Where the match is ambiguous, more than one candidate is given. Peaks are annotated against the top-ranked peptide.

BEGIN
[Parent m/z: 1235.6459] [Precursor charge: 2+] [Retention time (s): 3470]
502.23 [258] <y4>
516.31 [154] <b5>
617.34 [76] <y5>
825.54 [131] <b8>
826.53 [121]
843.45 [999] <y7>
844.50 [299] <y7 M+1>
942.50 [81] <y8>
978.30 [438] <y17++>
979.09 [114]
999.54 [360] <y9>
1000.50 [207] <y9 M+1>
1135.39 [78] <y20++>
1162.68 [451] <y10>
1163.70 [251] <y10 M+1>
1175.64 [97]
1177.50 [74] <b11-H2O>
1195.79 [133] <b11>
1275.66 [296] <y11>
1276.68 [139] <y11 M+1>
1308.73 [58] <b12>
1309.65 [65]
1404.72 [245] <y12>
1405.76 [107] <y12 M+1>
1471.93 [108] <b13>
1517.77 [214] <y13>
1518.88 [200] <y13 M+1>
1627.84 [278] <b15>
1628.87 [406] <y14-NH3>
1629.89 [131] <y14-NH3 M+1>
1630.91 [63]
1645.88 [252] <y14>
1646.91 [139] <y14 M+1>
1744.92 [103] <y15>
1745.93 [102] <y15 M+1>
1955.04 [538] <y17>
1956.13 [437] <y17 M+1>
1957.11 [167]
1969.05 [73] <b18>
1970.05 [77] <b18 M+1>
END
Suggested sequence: SNKADPLVQLEIYGVPEDQAKR
Estimated confidence: confident, 99%
Calculated mass: 2469.2864 Da
Share of listed intensity explained: 93%
Bonds covered: 13 of 21
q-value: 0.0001
Taxon: Gallus gallus
Order not shown by the fragments: S1-N2, K3-D5, P6-L7, P16-E17, Q19-R22

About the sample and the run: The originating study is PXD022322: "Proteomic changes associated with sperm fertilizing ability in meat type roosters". Source species: Gallus gallus. Recorded for this sample: material: spermatozoa. Digestion protease: trypsin. Note that the instrument was LTQ Orbitrap Velos. The fragment scans are low resolution (about ±0.5 m/z).